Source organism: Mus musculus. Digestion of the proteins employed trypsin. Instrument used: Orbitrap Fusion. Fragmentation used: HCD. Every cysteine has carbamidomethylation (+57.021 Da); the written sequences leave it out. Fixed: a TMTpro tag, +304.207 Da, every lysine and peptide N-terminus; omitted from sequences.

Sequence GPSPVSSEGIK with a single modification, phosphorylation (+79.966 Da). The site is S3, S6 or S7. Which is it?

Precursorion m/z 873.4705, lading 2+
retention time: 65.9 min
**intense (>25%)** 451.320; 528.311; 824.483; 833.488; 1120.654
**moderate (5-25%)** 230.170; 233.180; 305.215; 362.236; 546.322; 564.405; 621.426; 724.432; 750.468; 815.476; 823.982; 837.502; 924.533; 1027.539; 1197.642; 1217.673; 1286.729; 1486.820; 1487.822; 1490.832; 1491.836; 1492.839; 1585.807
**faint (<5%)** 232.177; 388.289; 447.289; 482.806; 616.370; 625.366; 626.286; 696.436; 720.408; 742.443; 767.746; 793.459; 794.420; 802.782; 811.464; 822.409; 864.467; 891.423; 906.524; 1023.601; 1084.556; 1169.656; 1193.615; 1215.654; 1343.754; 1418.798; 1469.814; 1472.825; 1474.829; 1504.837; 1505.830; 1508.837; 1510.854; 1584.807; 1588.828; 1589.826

So it is S3: GPS[Phospho]PVSSEGIK. Fits S3, not S6: b5+ at 822.409, y6+ at 924.533 and y8+ at 1120.654. It is S3, and not S7, that fits y5+ at 837.502, y6+ at 924.533 and y8+ at 1120.654.

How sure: near certain
Ion assignments:
ion	m/z
y1+	451.320
y2+	564.405
y3+	621.426
y4+	750.468
y5+	837.502
y6+	924.533
y7+	1023.601
y8+	1120.654
b1+	362.236
b3+	626.286
b5+	822.409
y6-H2O+	906.524
y10-H3PO4+	1286.729
b3-H3PO4+	528.311
b4-H3PO4+	625.366
b5-H3PO4+	724.432
b6-H3PO4+	811.464
b6-H2O+	891.423
b8-H3PO4+	1027.539
b9-H3PO4+	1084.556
b10-H3PO4+	1197.642
a5+	794.420
precursor-H3PO4++	824.483
precursor-H2O++	864.467
whole tag	305.215